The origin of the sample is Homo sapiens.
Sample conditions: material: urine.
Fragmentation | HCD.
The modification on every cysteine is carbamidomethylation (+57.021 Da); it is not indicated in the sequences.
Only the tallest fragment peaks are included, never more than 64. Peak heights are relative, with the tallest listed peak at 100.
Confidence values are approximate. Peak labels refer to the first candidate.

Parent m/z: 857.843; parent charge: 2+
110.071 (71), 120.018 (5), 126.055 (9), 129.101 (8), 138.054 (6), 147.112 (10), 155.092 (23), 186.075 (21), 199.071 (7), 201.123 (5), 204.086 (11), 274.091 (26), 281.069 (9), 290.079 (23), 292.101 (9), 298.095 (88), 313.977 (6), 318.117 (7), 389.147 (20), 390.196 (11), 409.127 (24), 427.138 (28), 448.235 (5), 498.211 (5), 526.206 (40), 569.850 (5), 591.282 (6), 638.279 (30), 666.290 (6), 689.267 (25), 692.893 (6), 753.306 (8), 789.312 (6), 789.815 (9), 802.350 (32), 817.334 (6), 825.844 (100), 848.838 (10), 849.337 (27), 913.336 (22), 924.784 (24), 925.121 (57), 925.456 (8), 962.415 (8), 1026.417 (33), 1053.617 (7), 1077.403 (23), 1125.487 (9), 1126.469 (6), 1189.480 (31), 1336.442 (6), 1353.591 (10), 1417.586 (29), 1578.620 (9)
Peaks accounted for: 147.112 -> y1, 390.196 -> y3, 638.279 -> y5, 753.306 -> y6, 913.336 -> y7, 1026.417 -> y8, 1189.480 -> y9, 1417.586 -> y11, 789.312 -> y12++, 298.095 -> b2, 427.138 -> b3, 526.206 -> b4, 689.267 -> b5, 802.350 -> b6, 1077.403 -> b8, 129.101 -> y1-H2O, 849.337 -> y7-CH4SO, 962.415 -> y8-CH4SO, 1125.487 -> y9-CH4SO, 1353.591 -> y11-CH4SO, 409.127 -> b3-H2O, 498.211 -> a4, 825.844 -> parent-CH4SO++, 848.838 -> parent-H2O++, 290.079 -> internal-CE, 389.147 -> internal-CEV, 110.071 -> H immonium, 789.815 -> y12++ iso1
Peptide candidates:
  HCEVYLCDTM(+15.99)NEK	high, 99%
Modified residues: oxidation on M10
Theoretical neutral mass: 1713.6797 Da
Bond coverage: 10 of 12
Protein: Uromodulin (UMOD, P07911)
Taxon: Homo sapiens
Neutral mass: 1713.671 Da
Residues whose order the peaks leave open: T9-M10, N11-E12